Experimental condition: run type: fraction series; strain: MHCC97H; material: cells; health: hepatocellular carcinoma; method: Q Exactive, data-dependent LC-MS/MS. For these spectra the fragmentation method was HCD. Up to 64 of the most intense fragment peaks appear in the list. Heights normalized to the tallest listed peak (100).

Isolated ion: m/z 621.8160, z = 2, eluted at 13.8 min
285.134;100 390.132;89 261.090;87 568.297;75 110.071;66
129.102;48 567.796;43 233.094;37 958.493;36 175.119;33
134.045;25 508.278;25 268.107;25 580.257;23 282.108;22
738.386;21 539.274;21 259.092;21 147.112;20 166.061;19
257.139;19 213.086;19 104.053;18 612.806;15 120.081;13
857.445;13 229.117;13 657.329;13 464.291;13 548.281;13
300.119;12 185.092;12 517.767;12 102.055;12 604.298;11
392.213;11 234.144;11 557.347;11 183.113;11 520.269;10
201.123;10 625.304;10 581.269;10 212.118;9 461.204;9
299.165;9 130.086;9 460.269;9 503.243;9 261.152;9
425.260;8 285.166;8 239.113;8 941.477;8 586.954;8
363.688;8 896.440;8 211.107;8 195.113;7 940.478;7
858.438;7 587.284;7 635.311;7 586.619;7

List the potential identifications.
FHTSLHQGTSK, 0.99

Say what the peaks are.
285.13: b2; 110.07: immonium H; 129.10: y1-18; 958.49: y9; 539.27: y10-18^2+; 147.11: y1; 257.14: a2; 612.81: precursor-18^2+; 120.08: immonium F; 857.45: y8; 657.33: y6; 548.28: y10^2+; 392.21: y4; 234.14: y2; 520.27: y5; 130.09: y1-17; 503.24: y5-17; 941.48: y9-18 M+1; 940.48: y9-18

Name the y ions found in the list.
y1, y2, y4, y5, y6, y8, y9 and y10.

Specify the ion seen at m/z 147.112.
At m/z 147.112: y1, corresponding to the last residue (K), charge 1+.